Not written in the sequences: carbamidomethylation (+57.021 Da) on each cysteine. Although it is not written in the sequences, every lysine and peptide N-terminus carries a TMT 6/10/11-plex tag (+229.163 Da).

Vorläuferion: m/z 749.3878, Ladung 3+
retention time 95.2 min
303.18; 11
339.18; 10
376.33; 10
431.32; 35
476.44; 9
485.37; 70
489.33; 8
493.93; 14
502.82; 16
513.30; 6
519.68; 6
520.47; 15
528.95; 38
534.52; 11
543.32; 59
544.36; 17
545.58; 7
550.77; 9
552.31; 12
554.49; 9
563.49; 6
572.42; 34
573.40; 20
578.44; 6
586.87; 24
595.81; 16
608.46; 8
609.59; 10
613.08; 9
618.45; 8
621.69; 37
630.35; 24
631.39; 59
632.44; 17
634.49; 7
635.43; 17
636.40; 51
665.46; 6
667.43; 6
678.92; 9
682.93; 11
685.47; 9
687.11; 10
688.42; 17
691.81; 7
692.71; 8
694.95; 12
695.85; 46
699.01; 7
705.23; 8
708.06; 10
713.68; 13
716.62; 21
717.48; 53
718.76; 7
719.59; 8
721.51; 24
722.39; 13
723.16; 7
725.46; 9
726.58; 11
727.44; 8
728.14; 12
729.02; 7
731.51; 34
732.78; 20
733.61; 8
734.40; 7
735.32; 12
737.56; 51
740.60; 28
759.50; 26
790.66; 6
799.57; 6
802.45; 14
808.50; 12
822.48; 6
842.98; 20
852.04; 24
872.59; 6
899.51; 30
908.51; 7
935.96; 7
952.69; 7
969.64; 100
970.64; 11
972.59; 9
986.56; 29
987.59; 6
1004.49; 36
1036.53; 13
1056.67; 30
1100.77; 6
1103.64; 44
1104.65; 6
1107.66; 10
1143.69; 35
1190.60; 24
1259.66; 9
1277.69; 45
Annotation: {"303.18": "y2 +QR", "431.32": "y3 +Q", "544.36": "y4 +L", "631.39": "y5 +S", "759.50": "y6 +Q", "872.59": "y7 +L", "969.64": "y8 +P", "485.37": "y8^2+", "1056.67": "y9 +S", "528.95": "y9^2+", "1143.69": "y10 +S", "572.42": "y10^2+", "621.69": "y11^2+ +V", "665.46": "y12^2+ +S", "688.42": "b4", "802.45": "b5 +N", "1004.49": "b7 +N[Deamidated]S", "1103.64": "b8 +V", "1190.60": "b9 +S", "595.81": "b9^2+", "1277.69": "b10 +S", "808.50": "b13^2+ +PLQ", "852.04": "b14^2+ +S", "908.51": "b15^2+ +L", "972.59": "b16^2+ +Q", "1036.53": "b17^2+ +Q", "952.69": "y8-17", "563.49": "y10-18^2+", "986.56": "b7-18", "586.87": "b9-18^2+", "1259.66": "b10-18", "630.35": "b10-18^2+", "678.92": "b11-18^2+", "799.57": "b13-18^2+", "842.98": "b14-18^2+", "899.51": "b6-18 or b15-18^2+", "632.44": "y5 13C", "970.64": "y8 13C", "1104.65": "b8 13C"}
Peptide: ETIDNN[Deamidated]SVSSPLQSLQQR - fair; or ETIDN[Deamidated]NSVSSPLQSLQQR - speculative
From protein: Eukaryotic translation initiation factor 3 subunit E (EIF3E, P60228)

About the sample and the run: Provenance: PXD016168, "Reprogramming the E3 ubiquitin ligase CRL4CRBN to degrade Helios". This sample is of Homo sapiens origin. Sample conditions: run type: fraction series; strain: Jurkat; material: cells; health: T-cell acute lymphoblastic leukemia cell line; time: 4 hours; tmt channels: vehicle (DMSO) x3, ALV1 1 µM, ALV2 1 µM; fraction: 15. Cleavage enzyme: trypsin. These are CID spectra acquired on Orbitrap Fusion Lumos. The fragment scans are low resolution (about ±0.5 m/z).